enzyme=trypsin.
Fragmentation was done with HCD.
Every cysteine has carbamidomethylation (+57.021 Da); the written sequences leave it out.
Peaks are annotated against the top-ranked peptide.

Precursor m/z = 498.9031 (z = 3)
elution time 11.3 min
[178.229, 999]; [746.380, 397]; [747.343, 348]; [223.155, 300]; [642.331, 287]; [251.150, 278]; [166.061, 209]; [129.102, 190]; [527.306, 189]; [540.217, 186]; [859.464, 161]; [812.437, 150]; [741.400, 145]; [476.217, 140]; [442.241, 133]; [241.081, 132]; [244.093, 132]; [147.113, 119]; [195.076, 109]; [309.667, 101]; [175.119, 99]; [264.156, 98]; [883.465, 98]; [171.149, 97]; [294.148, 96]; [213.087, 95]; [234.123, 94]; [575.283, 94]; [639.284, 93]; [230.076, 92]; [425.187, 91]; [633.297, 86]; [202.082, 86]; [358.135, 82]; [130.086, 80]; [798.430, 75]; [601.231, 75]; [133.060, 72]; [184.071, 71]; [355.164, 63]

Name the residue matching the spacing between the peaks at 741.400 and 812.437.
Subtraction gives 71.037, which matches the residue mass of alanine (A) (71.037).

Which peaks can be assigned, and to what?
y1 147.11 | y4 527.31 | y4++ 264.16 | y5 642.33 | y6 741.40 | y7 812.44 | y8 883.47 | y8++ 442.24 | b2 241.08 | y1-H2O 129.10 | y1-NH3 130.09 | a2 213.09

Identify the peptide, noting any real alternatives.
(pyro)-QEQDQAAVDSHRK - 0.99
Another precursor seems to contribute: NDQVDMM(ox)K, 2+, precursor 498.71. Ions: b2 230.08 | y2 294.15 | b3 358.14 | y3 425.19 | y4 540.22 | y5 639.28